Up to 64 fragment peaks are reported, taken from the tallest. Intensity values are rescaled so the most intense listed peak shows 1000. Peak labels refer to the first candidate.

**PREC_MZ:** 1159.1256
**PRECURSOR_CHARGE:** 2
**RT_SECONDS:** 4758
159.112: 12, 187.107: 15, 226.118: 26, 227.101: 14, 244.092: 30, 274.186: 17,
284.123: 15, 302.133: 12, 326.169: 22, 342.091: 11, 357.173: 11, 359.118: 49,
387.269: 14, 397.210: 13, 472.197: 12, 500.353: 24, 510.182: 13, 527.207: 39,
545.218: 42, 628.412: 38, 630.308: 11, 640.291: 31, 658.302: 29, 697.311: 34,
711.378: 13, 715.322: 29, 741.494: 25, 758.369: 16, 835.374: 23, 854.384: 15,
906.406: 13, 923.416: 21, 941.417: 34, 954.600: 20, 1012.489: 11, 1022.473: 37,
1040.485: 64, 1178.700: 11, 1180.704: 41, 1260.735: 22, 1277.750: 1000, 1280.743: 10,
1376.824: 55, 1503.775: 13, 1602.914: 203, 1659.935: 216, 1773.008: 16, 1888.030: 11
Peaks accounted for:
mz,ion
159.112,a2
187.107,b2
227.101,int PE
244.092,int DQ
274.186,y2
284.123,b3-H2O
302.133,b3
326.169,int PEV
357.173,int QDL
359.118,int DQD
387.269,y3
500.353,y4
527.207,b5-H2O
545.218,b5
628.412,y6
630.308,a6
640.291,b6-H2O
658.302,b6
697.311,b7-H2O
715.322,b7
741.494,y7
941.417,b9
954.600,y9
1012.489,a10
1022.473,b10-H2O
1040.485,b10
1180.704,y11
1260.735,y12-NH3
1277.750,y12
1376.824,y13
1602.914,y15
1659.935,y16
1773.008,y17
1888.030,y18
Best match: SVDQDLGPEVPPENVLGALLRV, probability 99%
Modifications: none | Chemical formula: C102H169N27O34 | Monoisotopic mass: 2316.2325 Da | Matched intensity: 91% | Bond coverage: 15 of 21 | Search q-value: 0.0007 | Order not shown by the fragments: S1-V2, P8-E9, P12-E13, N14-V15, G17-A18, R21-V22

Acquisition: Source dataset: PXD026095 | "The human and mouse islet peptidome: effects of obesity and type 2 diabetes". The study's record names Homo sapiens and Mus musculus. Protease digestion: not performed. The mass spectrometer used for acquisition was Q Exactive.